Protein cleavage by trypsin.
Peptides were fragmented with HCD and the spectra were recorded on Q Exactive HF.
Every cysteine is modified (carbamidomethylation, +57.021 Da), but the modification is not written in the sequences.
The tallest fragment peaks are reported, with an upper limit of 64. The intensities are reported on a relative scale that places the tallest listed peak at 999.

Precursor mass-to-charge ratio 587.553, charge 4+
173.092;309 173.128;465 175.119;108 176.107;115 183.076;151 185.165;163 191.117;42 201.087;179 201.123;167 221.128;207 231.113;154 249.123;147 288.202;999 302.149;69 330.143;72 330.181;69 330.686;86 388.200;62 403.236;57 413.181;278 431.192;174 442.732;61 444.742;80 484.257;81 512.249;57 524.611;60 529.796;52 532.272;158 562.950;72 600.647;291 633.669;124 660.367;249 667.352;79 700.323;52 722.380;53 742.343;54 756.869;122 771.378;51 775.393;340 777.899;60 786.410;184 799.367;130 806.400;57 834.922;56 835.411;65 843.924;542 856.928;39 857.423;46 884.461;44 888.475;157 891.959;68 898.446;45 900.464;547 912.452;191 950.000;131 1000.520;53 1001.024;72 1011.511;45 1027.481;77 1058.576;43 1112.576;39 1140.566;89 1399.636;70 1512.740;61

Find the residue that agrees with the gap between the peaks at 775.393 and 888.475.
The spacing comes out at 113.082. That corresponds to leucine or isoleucine (L/I), residue mass 113.084.

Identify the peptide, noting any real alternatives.
EAFTVIDQNRDGIIDKEDLR, probability 99%

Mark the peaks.
a2	173.092
int(TV-28)	173.128
y1	175.119
b2-18	183.076
b2	201.087
int(TV)	201.123
int(FT-28)	221.128
int(FT-18)	231.113
int(FT)	249.123
y2	288.202
b3-18	330.143
y5(2+)	330.686
y6(2+)	388.200
b4-18	431.192
y7(2+)	444.742
y13(3+)	524.611
y9(2+)	529.796
y4	532.272
y14(3+)	562.950
y15(3+)	600.647
y16(3+)	633.669
y5	660.367
y17(3+)	667.352
y12(2+)	722.380
y6	775.393
b14-18(2+)	777.899
y13(2+)	786.410
y14-18(2+)	834.922
b15-18(2+)	835.411
y14(2+)	843.924
y7	888.475
y15-17(2+)	891.959
y15(2+)	900.464
y16(2+)	950.000
y17(2+)	1000.520
y17(2+) 13C	1001.024
y9	1058.576